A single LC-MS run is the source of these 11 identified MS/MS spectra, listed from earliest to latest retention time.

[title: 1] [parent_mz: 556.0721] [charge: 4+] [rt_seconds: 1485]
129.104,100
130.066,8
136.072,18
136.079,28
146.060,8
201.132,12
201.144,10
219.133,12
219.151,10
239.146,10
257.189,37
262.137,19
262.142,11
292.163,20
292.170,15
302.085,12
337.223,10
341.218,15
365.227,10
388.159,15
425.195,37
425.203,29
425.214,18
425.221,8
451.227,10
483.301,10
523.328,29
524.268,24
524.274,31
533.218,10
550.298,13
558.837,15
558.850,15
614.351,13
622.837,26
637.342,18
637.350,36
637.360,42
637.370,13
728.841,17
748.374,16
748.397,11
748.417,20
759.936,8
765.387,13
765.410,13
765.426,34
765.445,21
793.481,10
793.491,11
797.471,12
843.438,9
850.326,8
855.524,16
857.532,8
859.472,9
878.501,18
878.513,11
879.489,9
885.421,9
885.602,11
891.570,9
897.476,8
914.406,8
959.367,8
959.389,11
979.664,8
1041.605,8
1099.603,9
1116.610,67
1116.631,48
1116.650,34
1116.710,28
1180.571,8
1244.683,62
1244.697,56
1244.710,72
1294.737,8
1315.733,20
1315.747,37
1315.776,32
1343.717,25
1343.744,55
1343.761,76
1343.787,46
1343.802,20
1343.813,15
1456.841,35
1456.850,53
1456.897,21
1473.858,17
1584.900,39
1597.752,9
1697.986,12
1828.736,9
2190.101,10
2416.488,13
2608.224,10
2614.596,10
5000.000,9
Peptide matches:
1. ANKRLRYVDQVLQLVYKD (confidence 0.90)
Matched peaks:
262.142  y2
341.218  internal QVL
425.203  y3
524.274  y4
550.298  b9-NH3++
637.360  y5
748.397  y6-NH3
765.410  y6
878.501  y7
1099.603  b9-NH3
1116.631  b9
1244.683  b10
1315.776  a11
1343.761  b11
1456.841  b12
1584.900  b13
1697.986  b14

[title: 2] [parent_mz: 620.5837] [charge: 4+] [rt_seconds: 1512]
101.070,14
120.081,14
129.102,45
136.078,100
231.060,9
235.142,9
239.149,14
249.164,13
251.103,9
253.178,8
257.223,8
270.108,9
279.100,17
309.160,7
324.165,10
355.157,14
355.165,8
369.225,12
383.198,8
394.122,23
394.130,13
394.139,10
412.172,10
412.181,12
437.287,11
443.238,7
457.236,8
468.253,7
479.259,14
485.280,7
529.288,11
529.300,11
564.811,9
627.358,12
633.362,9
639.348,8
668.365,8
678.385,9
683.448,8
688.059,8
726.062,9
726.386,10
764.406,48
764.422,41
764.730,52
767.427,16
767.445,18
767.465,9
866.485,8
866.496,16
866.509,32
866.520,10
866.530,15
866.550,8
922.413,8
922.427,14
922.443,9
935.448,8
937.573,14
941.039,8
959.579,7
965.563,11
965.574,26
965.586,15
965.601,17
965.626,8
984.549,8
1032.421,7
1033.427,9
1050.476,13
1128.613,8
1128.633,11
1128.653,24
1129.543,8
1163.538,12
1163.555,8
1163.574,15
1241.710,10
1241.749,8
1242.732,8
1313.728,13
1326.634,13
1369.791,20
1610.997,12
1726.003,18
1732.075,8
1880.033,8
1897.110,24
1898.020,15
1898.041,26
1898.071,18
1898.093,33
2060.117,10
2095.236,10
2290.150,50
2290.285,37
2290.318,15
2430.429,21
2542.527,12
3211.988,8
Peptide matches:
1. GPQEKKVVVYLQKLDTAYDDLG (confidence 0.99)
Matched peaks:
101.070  imm(Q)
136.078  imm(Y)
355.157  internal PQE
394.122  internal YDD
412.181  b4
564.811  b10++
633.362  b17+++
668.365  b6
726.062  b19+++
726.386  b19+++ isotope
764.406  b20+++
764.730  b20+++ isotope
767.445  b7
866.509  b8
937.573  a9
941.039  b17-NH3++
965.574  b9
1128.633  b10
1241.710  b11
1242.732  b11 isotope
1369.791  b12
1610.997  b14
1726.003  b15
1880.033  b17-H2O
1898.071  b17

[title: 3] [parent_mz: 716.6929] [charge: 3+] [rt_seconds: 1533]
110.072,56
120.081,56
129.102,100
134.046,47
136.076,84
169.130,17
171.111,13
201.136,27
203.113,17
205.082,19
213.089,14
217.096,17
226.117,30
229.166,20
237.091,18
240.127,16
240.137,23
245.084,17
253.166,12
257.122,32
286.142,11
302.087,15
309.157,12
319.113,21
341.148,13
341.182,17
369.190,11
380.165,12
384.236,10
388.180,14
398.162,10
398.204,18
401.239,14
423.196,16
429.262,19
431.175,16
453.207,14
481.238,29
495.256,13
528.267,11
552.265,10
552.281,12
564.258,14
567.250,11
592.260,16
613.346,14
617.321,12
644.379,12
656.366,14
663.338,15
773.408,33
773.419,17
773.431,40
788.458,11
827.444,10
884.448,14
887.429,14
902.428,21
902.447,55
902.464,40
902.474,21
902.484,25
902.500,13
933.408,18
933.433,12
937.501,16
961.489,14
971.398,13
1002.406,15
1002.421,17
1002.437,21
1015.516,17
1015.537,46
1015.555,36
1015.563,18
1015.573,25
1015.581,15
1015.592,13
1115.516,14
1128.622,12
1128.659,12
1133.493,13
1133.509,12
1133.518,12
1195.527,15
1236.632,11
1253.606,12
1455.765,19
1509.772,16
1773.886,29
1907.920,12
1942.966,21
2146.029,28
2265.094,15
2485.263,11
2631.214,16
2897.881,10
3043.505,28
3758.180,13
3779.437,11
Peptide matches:
1. [Gln->pyro-Glu]-QKTGTAEM[Oxidation]SSILEERILGAD (confidence 0.99)
Matched peaks:
134.046  y1
205.082  y2
240.137  b2
341.182  b3
398.204  b4
401.239  internal SSIL
481.238  b5-H2O
552.281  b6-H2O
567.250  b11++
644.379  y6
773.419  y7
884.448  y8-H2O
887.429  b16++
902.464  y8
933.408  b9
1002.421  b10-H2O
1015.537  y9
1115.516  b11-H2O
1128.622  y10
1133.518  b11
1773.886  b16

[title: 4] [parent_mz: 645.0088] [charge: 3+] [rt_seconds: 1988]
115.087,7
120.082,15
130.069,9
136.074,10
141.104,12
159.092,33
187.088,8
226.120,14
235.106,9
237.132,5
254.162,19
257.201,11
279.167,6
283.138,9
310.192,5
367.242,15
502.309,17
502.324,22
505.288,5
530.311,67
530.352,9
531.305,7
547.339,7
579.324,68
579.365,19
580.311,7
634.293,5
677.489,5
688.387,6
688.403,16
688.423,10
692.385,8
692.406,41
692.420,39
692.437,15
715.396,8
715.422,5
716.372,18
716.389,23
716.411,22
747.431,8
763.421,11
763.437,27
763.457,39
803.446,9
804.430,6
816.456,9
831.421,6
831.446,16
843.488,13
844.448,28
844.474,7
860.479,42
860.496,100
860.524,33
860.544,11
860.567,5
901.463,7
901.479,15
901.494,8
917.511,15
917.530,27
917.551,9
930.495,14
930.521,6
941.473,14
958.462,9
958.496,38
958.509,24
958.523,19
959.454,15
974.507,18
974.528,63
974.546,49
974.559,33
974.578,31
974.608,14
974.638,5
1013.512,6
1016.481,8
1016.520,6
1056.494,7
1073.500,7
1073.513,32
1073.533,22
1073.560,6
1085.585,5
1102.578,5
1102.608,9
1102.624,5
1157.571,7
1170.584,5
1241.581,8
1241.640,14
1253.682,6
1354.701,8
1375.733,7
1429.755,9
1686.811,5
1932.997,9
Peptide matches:
1. DPRLYWQGGPALGRSFL (confidence 0.99)
Matched peaks:
120.082  imm(F)
136.074  imm(Y)
159.092  imm(W)
226.120  internal GPA
279.167  y2
283.138  internal GGPA
367.242  internal PRL
505.288  y4-NH3
530.311  internal PRLY
531.305  internal PRLY isotope
579.324  y5
692.406  y6
716.389  internal PRLYW
763.437  y7
831.421  b6
843.488  y8-NH3
844.448  internal PRLYWQ
860.496  y8
901.463  b16++
917.511  y9
941.473  b7-H2O
959.454  b7
974.546  y10
1016.481  b8
1056.494  b9-NH3
1073.513  b9
1085.585  y11-NH3
1102.608  y11
1170.584  b10
1241.581  b11
1354.701  b12
1932.997  prec

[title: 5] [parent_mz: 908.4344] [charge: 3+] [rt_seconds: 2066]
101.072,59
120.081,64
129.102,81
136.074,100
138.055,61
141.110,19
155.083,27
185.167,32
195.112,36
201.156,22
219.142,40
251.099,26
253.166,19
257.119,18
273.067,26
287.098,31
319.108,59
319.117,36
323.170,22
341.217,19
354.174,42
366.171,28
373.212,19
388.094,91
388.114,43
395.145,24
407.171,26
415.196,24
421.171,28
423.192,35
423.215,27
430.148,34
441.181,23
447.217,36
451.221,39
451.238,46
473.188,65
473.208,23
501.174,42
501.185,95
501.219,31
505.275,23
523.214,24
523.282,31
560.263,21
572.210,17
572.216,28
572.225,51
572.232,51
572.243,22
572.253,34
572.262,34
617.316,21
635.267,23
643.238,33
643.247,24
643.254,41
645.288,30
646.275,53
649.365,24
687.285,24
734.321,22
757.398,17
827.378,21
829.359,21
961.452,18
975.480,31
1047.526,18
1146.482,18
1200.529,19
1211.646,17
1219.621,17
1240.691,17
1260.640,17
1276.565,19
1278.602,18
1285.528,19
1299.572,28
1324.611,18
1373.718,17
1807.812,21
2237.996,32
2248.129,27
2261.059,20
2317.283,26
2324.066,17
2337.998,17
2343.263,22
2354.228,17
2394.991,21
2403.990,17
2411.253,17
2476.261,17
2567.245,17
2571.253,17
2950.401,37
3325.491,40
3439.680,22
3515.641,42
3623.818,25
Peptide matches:
1. YSCFKTVFIDEAYVEVAAYASM[Oxidation]SI (confidence 0.90)
Matched peaks:
120.081  imm(F)
136.074  imm(Y)
219.142  y2
251.099  b2
366.171  y3
415.196  b7++
473.188  a4
501.185  b4
687.285  y6
829.359  b7

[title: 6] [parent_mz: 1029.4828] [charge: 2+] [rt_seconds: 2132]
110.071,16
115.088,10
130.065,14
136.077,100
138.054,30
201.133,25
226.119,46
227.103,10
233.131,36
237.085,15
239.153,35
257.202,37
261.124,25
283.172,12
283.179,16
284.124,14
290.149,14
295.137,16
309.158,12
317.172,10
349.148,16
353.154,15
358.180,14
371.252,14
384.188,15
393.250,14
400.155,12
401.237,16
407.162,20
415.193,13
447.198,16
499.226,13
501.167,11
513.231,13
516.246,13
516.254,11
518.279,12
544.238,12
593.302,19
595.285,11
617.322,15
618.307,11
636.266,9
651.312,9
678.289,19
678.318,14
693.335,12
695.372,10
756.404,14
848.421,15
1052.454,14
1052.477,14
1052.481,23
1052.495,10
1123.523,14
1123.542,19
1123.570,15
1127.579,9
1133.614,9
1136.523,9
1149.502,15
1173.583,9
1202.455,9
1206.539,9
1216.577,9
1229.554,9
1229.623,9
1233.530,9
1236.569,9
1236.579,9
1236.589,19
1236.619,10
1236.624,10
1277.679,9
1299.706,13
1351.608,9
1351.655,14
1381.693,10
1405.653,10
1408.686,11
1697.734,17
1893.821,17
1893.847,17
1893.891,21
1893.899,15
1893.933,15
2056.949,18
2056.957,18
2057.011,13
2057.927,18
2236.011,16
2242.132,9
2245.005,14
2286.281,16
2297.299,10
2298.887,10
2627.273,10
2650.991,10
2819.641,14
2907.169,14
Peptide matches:
1. YPPGEYDLAGFAVGAMERD (confidence 0.99)
Matched peaks:
136.077  imm(Y)
233.131  a2
261.124  b2
290.149  y2
358.180  b3
415.193  b4
516.246  a5
544.238  b5
678.289  y6
848.421  y8
1052.481  y10
1123.523  y11
1236.619  y12
1351.608  y13
2057.927  prec

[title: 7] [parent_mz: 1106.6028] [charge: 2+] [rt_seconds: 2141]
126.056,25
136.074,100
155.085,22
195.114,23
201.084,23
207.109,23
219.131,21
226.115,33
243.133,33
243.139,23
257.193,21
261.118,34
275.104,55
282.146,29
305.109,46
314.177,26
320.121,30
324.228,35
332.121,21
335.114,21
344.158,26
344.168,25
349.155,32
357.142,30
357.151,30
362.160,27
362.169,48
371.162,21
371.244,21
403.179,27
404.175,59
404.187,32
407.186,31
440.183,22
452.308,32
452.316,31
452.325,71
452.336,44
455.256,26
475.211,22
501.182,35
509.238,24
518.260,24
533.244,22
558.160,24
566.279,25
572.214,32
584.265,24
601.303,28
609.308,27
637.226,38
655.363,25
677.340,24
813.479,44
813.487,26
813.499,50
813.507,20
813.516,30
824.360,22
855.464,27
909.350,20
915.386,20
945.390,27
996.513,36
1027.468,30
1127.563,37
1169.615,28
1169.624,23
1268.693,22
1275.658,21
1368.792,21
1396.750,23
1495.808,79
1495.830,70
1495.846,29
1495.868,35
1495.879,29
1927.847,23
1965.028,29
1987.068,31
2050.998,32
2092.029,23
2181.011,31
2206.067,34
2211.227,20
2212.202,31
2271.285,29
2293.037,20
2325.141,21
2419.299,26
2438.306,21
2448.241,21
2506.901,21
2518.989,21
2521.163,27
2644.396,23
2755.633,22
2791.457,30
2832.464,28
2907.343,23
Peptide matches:
1. KPLLPYTPGSDVAGVIEAVGDN (confidence 0.90)
Matched peaks:
136.074  imm(Y)
305.109  y3
404.175  y4
452.325  b4
475.211  y5
813.487  b7
1169.624  b11
1268.693  b12
1396.750  b14
1495.808  b15
1965.028  b20

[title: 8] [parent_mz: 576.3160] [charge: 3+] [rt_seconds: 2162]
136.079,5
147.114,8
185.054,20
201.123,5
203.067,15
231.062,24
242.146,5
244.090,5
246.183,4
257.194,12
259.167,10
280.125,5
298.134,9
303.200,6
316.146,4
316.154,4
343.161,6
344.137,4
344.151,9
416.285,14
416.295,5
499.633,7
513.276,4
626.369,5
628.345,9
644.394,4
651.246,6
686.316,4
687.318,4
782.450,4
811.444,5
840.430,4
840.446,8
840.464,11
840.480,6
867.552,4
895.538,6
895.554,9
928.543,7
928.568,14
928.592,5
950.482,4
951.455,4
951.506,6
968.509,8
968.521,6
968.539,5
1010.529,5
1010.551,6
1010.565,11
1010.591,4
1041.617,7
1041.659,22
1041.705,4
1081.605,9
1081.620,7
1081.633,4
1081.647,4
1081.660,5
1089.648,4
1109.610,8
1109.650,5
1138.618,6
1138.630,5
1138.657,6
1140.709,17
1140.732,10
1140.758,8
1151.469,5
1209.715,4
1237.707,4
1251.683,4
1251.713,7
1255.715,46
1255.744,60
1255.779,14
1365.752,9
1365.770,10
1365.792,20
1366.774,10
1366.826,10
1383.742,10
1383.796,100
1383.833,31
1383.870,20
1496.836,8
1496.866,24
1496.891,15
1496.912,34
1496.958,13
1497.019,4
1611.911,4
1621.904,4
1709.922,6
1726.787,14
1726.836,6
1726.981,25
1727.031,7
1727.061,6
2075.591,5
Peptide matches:
1. DDLQDVIGRAVEIGVK (confidence 0.99)
Matched peaks:
147.114  y1
203.067  a2
231.062  b2
246.183  y2
303.200  y3
316.154  a3
343.161  internal QDV
344.151  b3
416.285  y4
499.633  y14+++
626.369  y6-H2O
644.394  y6
686.316  b6
928.568  y9
1041.659  y10
1140.709  y11
1237.707  y12-H2O
1255.744  y12
1365.792  y13-H2O
1366.774  y13-NH3
1383.796  y13
1496.891  y14
1611.911  y15

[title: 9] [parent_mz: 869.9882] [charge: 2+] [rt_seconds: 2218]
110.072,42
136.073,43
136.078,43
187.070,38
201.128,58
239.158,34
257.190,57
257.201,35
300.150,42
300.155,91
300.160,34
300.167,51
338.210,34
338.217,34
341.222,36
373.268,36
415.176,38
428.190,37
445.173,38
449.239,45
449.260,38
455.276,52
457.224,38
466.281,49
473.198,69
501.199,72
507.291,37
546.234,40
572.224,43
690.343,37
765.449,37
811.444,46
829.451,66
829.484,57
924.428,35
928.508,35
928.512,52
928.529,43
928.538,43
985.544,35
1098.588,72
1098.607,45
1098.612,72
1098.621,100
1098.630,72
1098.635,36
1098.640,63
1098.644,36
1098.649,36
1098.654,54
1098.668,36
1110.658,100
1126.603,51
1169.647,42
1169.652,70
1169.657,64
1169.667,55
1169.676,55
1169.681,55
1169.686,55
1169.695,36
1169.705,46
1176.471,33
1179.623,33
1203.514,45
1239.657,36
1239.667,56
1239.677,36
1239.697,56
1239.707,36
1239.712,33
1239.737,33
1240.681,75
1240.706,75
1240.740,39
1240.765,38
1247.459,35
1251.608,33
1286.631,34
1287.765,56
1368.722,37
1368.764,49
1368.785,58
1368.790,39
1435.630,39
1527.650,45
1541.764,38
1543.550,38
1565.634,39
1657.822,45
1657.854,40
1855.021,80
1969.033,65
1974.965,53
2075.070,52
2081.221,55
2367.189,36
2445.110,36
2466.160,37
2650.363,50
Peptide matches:
1. DALAQAAGLVNAGRIGEL (confidence 0.90)
Matched peaks:
187.070  b2
300.155  b3
811.444  b9
829.451  y8
928.529  y9
1098.630  y11
1169.667  y12
1240.706  y13
1368.764  y14

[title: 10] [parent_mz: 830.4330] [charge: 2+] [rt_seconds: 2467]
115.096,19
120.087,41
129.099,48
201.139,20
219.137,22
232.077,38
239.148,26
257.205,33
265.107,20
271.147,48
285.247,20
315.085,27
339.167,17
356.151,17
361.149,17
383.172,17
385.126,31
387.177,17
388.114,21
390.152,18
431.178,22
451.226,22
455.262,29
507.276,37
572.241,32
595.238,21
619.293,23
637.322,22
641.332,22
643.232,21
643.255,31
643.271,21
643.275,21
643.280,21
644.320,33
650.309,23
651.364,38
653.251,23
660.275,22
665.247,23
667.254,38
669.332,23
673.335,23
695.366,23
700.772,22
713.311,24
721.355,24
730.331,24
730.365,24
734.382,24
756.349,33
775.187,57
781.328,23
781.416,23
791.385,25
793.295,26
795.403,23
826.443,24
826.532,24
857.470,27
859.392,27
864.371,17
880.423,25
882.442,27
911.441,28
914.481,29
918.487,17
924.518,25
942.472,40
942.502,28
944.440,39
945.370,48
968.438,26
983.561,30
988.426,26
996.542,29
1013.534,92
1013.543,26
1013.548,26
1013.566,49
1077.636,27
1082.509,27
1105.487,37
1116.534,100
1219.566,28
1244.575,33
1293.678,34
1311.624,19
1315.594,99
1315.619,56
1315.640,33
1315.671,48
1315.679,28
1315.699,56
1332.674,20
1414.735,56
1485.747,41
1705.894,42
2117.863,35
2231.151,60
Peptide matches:
1. LPIDFPTSAACQAVAGV (confidence 0.90)
Matched peaks:
859.392  y10-NH3
924.518  b9-H2O
942.502  b9
1013.534  b10
1116.534  b11
1244.575  b12
1315.640  b13
1414.735  b14
1485.747  b15

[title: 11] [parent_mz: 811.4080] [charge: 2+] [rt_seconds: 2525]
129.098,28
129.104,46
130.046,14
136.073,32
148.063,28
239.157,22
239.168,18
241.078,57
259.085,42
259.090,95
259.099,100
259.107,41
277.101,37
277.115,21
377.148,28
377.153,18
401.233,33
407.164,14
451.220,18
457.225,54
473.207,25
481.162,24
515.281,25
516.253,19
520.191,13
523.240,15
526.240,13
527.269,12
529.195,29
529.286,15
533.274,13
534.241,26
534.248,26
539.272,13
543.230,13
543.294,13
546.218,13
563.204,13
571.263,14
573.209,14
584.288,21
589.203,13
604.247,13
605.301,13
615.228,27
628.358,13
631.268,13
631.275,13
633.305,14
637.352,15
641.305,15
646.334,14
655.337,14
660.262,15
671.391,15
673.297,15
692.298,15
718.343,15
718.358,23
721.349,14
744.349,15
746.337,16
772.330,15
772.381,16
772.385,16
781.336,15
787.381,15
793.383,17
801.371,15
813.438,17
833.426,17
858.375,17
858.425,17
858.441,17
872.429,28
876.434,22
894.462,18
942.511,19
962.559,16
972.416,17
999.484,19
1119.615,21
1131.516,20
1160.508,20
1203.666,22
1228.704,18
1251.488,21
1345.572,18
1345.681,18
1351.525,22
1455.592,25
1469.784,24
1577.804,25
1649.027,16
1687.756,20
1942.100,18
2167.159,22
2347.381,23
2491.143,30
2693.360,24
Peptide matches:
1. LLDDNFASIVTGVEE (confidence 0.99)
Matched peaks:
130.046  y1-H2O
148.063  y1
259.090  y2-H2O
277.101  y2
457.225  b4
534.241  y5
571.263  b5
633.305  y6
718.343  b6
772.330  b7-NH3
833.426  y8
858.375  b8-H2O
876.434  b8
1345.681  b13

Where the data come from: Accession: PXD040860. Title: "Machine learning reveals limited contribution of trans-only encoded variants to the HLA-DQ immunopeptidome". Biological source: Homo sapiens. HLA-DQ-bound peptides were purified with an HLA-DQ-specific antibody from 16 HLA-homozygous B lymphoblastoid cell lines covering 14 frequent HLA-DQ molecules. The data were used to train and evaluate a peptide presentation predictor and to test whether trans-only HLA-DQ alpha/beta variants contribute to the HLA-DQ immunopeptidome. Each cell line's eluate was fractionated by reversed-phase HPLC, and each fraction was run separately. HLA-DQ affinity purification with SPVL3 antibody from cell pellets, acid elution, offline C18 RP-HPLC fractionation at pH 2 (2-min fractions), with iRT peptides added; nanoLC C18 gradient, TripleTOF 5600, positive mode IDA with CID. Experimental condition: run type: fraction series; strain: IHW09090; material: HLA-homozygous B lymphoblastoid cells; medium: RPMI with 15% fetal bovine serum and sodium pyruvate; extract: HLA-DQ-bound peptides (SPVL3 antibody affinity eluate); fraction: RP-HPLC fraction 25. These peptides were analyzed without prior protease digestion. Mass spectrometer used: TripleTOF 5600.